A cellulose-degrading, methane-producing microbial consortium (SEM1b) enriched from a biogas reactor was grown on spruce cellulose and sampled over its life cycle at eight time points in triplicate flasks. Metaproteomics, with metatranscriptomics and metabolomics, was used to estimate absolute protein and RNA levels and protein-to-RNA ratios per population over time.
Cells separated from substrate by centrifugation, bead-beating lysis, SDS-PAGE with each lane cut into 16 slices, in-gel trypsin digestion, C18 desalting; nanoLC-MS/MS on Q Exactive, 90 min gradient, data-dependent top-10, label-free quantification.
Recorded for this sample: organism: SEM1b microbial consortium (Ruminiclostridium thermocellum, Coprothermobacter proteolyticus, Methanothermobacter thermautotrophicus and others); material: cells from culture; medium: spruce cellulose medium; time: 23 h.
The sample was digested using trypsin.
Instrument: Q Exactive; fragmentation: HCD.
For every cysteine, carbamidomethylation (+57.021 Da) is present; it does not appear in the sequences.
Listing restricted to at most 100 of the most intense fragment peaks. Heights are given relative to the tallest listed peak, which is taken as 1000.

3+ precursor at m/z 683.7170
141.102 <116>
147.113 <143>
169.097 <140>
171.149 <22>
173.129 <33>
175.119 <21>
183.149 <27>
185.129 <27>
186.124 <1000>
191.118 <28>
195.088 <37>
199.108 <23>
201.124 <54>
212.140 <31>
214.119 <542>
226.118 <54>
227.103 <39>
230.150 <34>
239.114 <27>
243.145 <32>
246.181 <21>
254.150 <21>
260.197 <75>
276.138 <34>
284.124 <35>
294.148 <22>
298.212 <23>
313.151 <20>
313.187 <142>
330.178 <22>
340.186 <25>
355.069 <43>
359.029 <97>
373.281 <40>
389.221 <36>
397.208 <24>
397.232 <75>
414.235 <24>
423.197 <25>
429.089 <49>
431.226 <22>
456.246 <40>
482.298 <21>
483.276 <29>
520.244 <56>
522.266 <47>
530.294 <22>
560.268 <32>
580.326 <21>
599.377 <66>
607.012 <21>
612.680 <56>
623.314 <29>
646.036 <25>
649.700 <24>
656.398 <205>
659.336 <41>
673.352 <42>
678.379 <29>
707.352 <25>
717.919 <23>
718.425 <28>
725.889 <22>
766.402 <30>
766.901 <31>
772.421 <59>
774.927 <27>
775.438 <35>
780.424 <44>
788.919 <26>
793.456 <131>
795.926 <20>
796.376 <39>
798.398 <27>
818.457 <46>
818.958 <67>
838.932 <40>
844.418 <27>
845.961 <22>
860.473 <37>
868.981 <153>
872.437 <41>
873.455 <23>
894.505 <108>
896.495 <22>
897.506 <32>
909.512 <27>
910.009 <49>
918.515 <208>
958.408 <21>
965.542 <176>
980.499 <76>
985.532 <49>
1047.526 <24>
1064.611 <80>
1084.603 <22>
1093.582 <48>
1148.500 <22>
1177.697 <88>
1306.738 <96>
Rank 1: NVVTSNKELVATHGPELLK
Est. probability: 0.99
Mods: none
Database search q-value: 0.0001
Source protein: Homoserine dehydrogenase (Cthe_1376, A3DF79)
Position in protein: 94-112
Taxon: Acetivibrio thermocellus
Order not shown by the fragments: N1-V2, S5-N6, P15-E16
Marked peaks: 186.124 a2, 214.119 b2, 918.515 y17++, 656.398 y6, 965.542 y9, 868.981 y16++, 147.113 y1, 313.187 b3, 793.456 y7, 894.505 y8, 1306.738 y12, 1177.697 y11, 1064.611 y10, 397.232 y7++, 260.197 y2, 818.958 y15++ isotope, 599.377 y5, 612.680 y17+++, 201.124 int. VT, 910.009 y17-NH3++, 985.532 b9, 818.457 y15++, 373.281 y3, 838.932 b16++, 227.103 int. PE, 195.088 int. HG, 860.473 y16-NH3++, 284.124 int. GPE, 173.129 int. VT-CO, 243.145 int. NK, 483.276 y9++, 718.425 y13++ isotope, 239.114 int. TH, 909.512 y17-H2O++, 340.186 int. PEL, 414.235 b4, 397.208 b4-NH3, 717.919 y13++, 199.108 int. PE-CO, 431.226 int. TSNK, 725.889 b14++, 1084.603 b10, 330.178 int. SNK